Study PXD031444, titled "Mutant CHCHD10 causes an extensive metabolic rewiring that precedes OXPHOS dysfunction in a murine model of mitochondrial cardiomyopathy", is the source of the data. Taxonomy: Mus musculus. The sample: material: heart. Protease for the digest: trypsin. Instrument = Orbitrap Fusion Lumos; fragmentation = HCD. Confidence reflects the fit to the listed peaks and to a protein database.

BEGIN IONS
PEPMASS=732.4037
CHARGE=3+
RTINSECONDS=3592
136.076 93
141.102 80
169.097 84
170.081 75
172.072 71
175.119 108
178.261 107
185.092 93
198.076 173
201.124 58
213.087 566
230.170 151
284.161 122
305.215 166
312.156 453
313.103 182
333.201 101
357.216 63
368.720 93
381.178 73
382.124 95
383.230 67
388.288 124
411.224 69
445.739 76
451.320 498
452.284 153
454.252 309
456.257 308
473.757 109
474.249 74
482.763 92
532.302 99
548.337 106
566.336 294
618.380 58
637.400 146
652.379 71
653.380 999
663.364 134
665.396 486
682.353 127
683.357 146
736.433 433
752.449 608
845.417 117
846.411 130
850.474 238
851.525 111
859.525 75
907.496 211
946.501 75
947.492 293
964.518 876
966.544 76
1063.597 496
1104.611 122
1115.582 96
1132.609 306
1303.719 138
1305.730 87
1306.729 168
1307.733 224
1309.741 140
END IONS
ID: [+304.2071]-FNVANGGPAPDVVSDK[+304.2071]
Conf.: confident
Lower-ranked matches: n/a
Calculated mass: 2194.1879 Da
Mass error: +0.6 ppm
Share of listed intensity explained: 64%
Observed mass: 2194.189 Da
Stretches of unproven order: N2-V3, P8-A9, S14-D15
Assigned peaks: internal PA-CO 141.10 | internal PA 169.10 | internal NG 172.07 | internal PD-CO 185.09 | internal PD 213.09 | tag ion 305.22 | internal PDV 312.16 | internal PAPD 381.18 | internal PDVV 411.22 | y1 451.32 | b1 452.28 | y7^2 532.30 | y2-H2O 548.34 | a3 637.40 | y3 653.38 | b3 665.40 | b4 736.43 | y4 752.45 | b5 850.47 | y5 851.53 | b6 907.50 | b7-H2O 946.50 | b7-NH3 947.49 | b7 964.52 | y6 966.54 | y7 1063.60 | a9 1104.61 | b9-NH3 1115.58 | b9 1132.61